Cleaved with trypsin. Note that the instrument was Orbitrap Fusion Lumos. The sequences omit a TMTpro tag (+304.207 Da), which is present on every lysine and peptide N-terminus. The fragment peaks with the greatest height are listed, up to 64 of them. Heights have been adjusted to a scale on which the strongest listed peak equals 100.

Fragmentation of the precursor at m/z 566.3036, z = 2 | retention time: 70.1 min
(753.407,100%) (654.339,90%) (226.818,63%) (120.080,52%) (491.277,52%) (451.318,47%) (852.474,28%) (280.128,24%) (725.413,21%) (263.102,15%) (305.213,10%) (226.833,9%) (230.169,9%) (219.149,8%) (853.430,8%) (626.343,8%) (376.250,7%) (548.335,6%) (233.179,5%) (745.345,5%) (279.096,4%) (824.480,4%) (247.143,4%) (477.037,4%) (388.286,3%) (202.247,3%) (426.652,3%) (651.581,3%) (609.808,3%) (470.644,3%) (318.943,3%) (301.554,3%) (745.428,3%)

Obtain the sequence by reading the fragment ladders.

The neutral mass calculated from the precursor m/z 566.3036 and charge 2+ is 1130.593 Da.

b-ion series, N-terminus onward, starting at 1.007 (a proton):
b1 376.250: +375.243 = A with the terminal +304.21
b2 491.277: +115.027 = D
b3 654.339: +163.062 = Y
b4 753.407: +99.068 = V
b5 852.474: +99.067 = V
Subtracting water and the last b ion from MH+: 261.12 = a gap consistent with F + N

What the steps support is ADYVV<gap 261.12>; they leave the rest open.

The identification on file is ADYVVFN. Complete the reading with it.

FN weighs 261.111, for the gap of 261.12.
Its calculated mass is 1130.593 Da, and the precursor gives 1130.593.

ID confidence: 0.95
Ions assigned: b4 = 753.407; b3 = 654.339; immonium F = 120.080; b2 = 491.277; b5 = 852.474; y2 = 280.128; a4 = 725.413; y2-NH3 = 263.102; tag ion = 305.213; internal VF-CO = 219.149; a3 = 626.343; b1 = 376.250; internal DY = 279.096; a5 = 824.480; internal VF = 247.143